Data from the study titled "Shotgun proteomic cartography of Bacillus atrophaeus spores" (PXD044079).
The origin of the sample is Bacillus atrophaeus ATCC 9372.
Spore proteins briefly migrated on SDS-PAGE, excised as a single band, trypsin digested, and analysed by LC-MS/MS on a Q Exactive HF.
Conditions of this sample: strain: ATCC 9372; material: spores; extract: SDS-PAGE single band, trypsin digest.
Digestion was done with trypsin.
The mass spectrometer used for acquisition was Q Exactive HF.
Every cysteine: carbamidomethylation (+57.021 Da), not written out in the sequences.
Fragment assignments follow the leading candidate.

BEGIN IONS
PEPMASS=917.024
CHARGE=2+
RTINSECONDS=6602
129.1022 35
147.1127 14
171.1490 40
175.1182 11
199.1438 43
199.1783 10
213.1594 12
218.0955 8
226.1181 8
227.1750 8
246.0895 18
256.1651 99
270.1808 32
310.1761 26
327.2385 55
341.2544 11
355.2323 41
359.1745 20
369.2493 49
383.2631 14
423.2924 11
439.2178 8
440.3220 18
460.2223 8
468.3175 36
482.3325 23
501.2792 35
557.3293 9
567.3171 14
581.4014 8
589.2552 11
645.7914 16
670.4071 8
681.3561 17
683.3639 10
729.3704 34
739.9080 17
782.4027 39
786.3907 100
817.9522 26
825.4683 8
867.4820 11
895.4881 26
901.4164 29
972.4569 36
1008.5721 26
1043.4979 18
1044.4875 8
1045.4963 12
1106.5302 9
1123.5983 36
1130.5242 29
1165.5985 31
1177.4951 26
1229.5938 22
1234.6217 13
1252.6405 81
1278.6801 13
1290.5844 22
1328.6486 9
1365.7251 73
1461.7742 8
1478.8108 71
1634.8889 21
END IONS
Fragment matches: 147.1127 -> y1 +K, 310.1761 -> y2 +Y, 439.2178 -> y3 +E, 567.3171 -> y4 +K, 681.3561 -> y5 +N, 782.4027 -> y6 +T, 895.4881 -> y7 +L, 1008.5721 -> y8 +L, 1123.5983 -> y9 +D, 1252.6405 -> y10 +E, 1365.7251 -> y11 +I, 683.3639 -> y11^2+, 1478.8108 -> y12 +L, 739.9080 -> y12^2+, 1634.8889 -> y14 +GV, 817.9522 -> y14^2+, 867.4820 -> y15^2+ +V, 199.1438 -> b2 +VV, 256.1651 -> b3 +G, 355.2323 -> b4 +V, 468.3175 -> b5 +L, 581.4014 -> b6 +I, 825.4683 -> b8 +ED, 129.1022 -> y1-18, 1234.6217 -> y10-18, 1461.7742 -> y12-17, 171.1490 -> a2, 327.2385 -> a4, 440.3220 -> a5, 199.1783 -> internal-LI-28, 213.1594 -> internal-VL, 227.1750 -> internal-LI, 270.1808 -> internal-GVL, 369.2493 -> internal-VGVL, 383.2631 -> internal-GVLI
Suggested sequence: VVGVLIEDLLTNKEYK
Estimated confidence: 99%
Modifications: none; Elemental formula: C84H141N19O26; Calculated mass: 1832.0295 Da; Share of listed intensity explained: 64%; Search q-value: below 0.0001; Protein match: Glycerol-3-phosphate dehydrogenase (BATR1942_02250, A0ABM5LUL1); Location: 206-221; Measured neutral mass: 1832.033 Da